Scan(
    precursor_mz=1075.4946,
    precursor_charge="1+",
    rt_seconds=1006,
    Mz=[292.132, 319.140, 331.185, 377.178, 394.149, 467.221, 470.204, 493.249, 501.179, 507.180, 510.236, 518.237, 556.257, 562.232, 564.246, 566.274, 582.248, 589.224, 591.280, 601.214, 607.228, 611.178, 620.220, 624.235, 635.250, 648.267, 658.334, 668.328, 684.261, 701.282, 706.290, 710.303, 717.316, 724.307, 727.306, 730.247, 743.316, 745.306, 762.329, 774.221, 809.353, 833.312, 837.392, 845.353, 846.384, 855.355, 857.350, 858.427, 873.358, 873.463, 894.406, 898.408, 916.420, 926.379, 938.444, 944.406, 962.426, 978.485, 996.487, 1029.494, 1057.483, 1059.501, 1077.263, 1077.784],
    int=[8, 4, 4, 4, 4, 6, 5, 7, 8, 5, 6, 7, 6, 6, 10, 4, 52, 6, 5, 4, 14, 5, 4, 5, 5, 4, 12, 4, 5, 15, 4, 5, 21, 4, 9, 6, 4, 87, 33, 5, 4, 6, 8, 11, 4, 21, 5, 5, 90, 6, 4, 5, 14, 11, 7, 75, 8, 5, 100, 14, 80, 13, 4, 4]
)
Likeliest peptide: HTVEDYQAI
Chance of being right: 99%
Formula: C47H70N12O17 | Monoisotopic mass: 1074.4982 Da | Mass error: -10.1 ppm | Matched intensity: 55% | Backbone bonds with an ion: 7 of 8 | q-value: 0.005 | From protein: T-complex protein 1 subunit eta (CCT7, Q99832) | Taxon: Homo sapiens | Neutral mass: 1074.487 Da | Order not fixed by the main ion series: V3-E4
Fragment assignments: 837.392 [y7]; 938.444 [y8]; 467.221 [b4]; 582.248 [b5]; 745.306 [b6]; 873.358 [b7]; 944.406 [b8]; 591.280 [y5-H2O]; 564.246 [b5-H2O]; 727.306 [b6-H2O]; 855.355 [b7-H2O]; 926.379 [b8-H2O]; 717.316 [a6]; 916.420 [a8]; 1057.483 [precursor-H2O]; 292.132 [internal YQ]

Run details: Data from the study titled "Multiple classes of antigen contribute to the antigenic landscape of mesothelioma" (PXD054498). Organism(s): Homo sapiens. Conditions of this sample: material: pleural effusion cells; clinical group: epithelioid malignant pleural mesothelioma; extract: HLA class I peptides (W6/32 immunoprecipitation). Note that the peptides were measured with no protease digestion. Mass spectrometer used: Bruker Daltonics timsTOF series.